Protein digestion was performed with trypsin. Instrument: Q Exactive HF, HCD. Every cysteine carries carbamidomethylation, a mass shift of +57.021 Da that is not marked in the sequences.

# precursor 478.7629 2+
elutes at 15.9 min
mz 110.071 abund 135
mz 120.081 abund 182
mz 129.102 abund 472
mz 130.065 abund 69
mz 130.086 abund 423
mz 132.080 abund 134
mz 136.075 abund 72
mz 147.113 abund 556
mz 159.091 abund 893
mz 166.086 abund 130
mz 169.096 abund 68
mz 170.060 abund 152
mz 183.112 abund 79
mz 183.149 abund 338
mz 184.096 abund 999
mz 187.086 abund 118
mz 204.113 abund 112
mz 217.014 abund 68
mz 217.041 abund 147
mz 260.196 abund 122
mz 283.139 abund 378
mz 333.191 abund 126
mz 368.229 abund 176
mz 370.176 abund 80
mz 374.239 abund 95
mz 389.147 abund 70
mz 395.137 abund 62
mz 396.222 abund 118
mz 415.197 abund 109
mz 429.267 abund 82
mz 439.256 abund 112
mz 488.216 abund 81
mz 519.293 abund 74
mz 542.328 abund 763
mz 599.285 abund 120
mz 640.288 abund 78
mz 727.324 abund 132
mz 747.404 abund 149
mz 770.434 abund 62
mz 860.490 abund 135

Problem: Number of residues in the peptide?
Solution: 7 residues.

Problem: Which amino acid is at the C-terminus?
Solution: Lysine (K).

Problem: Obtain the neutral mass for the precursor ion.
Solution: 955.511 Da, calculated as (m/z − 1.00728) × 2.

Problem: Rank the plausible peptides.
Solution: WK[Succinyl]PANLK
Conf.: very strong, 99%

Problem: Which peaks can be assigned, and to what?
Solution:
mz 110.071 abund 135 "unknown"
mz 120.081 abund 182 "unknown"
mz 129.102 abund 472 "y1-H2O"
mz 130.065 abund 69 "unknown"
mz 130.086 abund 423 "y1-NH3"
mz 132.080 abund 134 "unknown"
mz 136.075 abund 72 "unknown"
mz 147.113 abund 556 "y1"
mz 159.091 abund 893 "W immonium"
mz 166.086 abund 130 "unknown"
mz 169.096 abund 68 "internal PA"
mz 170.060 abund 152 "unknown"
mz 183.112 abund 79 "unknown"
mz 183.149 abund 338 "unknown"
mz 184.096 abund 999 "unknown"
mz 187.086 abund 118 "unknown"
mz 204.113 abund 112 "unknown"
mz 217.014 abund 68 "unknown"
mz 217.041 abund 147 "unknown"
mz 260.196 abund 122 "y2"
mz 283.139 abund 378 "b4-H2O++"
mz 333.191 abund 126 "unknown"
mz 368.229 abund 176 "unknown"
mz 370.176 abund 80 "unknown"
mz 374.239 abund 95 "y3"
mz 389.147 abund 70 "unknown"
mz 395.137 abund 62 "unknown"
mz 396.222 abund 118 "internal PANL"
mz 415.197 abund 109 "b2"
mz 429.267 abund 82 "unknown"
mz 439.256 abund 112 "unknown"
mz 488.216 abund 81 "unknown"
mz 519.293 abund 74 "unknown"
mz 542.328 abund 763 "y5"
mz 599.285 abund 120 "unknown"
mz 640.288 abund 78 "unknown"
mz 727.324 abund 132 "unknown"
mz 747.404 abund 149 "unknown"
mz 770.434 abund 62 "y6"
mz 860.490 abund 135 "unknown"

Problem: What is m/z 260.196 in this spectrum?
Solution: The peak at m/z 260.196 is the ion y2, which here means the last 2 residues (LK), charge 1+.

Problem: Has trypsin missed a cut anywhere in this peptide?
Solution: No.

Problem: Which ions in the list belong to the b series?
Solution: b2.

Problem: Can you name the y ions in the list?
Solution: y1, y2, y3, y5 and y6.